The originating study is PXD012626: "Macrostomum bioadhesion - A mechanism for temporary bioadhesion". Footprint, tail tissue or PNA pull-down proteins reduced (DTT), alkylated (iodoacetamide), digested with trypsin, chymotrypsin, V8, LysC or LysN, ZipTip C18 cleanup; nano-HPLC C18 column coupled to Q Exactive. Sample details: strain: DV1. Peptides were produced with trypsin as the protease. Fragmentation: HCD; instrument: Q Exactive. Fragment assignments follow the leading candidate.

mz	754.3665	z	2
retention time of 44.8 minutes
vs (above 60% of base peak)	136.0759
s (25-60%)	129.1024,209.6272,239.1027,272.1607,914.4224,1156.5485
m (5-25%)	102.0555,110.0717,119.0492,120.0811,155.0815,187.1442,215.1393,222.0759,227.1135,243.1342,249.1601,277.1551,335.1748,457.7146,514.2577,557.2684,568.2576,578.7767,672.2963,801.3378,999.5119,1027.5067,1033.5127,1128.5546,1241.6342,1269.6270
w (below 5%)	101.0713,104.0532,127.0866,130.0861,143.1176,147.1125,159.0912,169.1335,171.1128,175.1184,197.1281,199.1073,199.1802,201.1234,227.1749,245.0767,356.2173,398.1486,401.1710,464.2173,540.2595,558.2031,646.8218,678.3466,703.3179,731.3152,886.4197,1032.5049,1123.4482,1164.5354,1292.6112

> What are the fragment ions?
[(102.06, "imm. E"), (136.08, "imm. Y"), (171.11, "int PT-CO"), (199.11, "int PT"), (199.18, "int LL-CO"), (215.14, "int EL-CO"), (227.11, "b2-NH3"), (227.17, "int LL"), (239.10, "y2"), (243.13, "int EL"), (245.08, "int DE"), (249.16, "int LY-CO"), (277.16, "int LY"), (356.22, "int ELL"), (401.17, "b7 2+"), (457.71, "b8 2+"), (514.26, "b9 2+"), (557.27, "b5"), (558.20, "int PTDDE"), (578.78, "b10 2+"), (672.30, "b6"), (801.34, "b7"), (914.42, "b8"), (999.51, "a9"), (1027.51, "b9"), (1128.55, "a10"), (1156.55, "b10"), (1241.63, "a11"), (1269.63, "b11")]

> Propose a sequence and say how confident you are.
SRPTDDELLELYG
Match confidence: 0.99